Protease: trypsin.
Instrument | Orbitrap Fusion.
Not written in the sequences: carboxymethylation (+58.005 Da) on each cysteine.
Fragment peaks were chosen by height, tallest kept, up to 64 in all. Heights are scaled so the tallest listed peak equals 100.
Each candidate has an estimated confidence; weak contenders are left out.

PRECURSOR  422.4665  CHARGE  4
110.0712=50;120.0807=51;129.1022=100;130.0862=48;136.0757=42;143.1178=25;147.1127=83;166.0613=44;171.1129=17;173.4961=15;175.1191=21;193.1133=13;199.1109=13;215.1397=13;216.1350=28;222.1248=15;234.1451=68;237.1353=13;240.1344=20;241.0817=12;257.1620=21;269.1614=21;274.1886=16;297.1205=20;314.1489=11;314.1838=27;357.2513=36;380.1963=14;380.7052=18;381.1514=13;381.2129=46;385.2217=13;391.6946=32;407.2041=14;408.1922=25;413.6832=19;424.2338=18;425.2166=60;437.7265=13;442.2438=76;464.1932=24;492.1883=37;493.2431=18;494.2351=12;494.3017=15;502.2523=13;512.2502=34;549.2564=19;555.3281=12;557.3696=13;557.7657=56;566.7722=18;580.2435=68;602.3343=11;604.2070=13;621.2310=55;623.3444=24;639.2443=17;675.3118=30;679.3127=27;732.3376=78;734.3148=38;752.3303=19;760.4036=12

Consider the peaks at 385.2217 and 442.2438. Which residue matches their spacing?
Spacing 57.0221 -> glycine (G), residue mass 57.0215.

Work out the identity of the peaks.
y1 at 147.1127, y2 at 234.1451, y3 at 381.2129, y4 at 494.3017, y5 at 623.3444, y6 at 760.4036, y6^2 at 380.7052, y7^2 at 437.7265, y8^2 at 502.2523, y9^2 at 566.7722, b2 at 257.1620, b3 at 385.2217, b3^2 at 193.1133, b4 at 442.2438, b5 at 555.3281, b7^2 at 407.2041, y1-H2O at 129.1022, y1-NH3 at 130.0862, y2-H2O at 216.1350, y8-H2O^2 at 493.2431, y9-H2O^2 at 557.7657, b2-NH3 at 240.1344, b2-H2O^2 at 120.0807, b4-H2O at 424.2338, b4-NH3 at 425.2166, b5-H2O^2 at 269.1614, int(GL-CO) at 143.1178, int(GL) at 171.1129, int(QQG) at 314.1489, int(HEL) at 380.1963, int(ENH) at 381.1514, int(NHEL) at 494.2351, imm(H) at 110.0712

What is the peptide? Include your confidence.
  KQQGLEENHELFSK (confidence 0.99)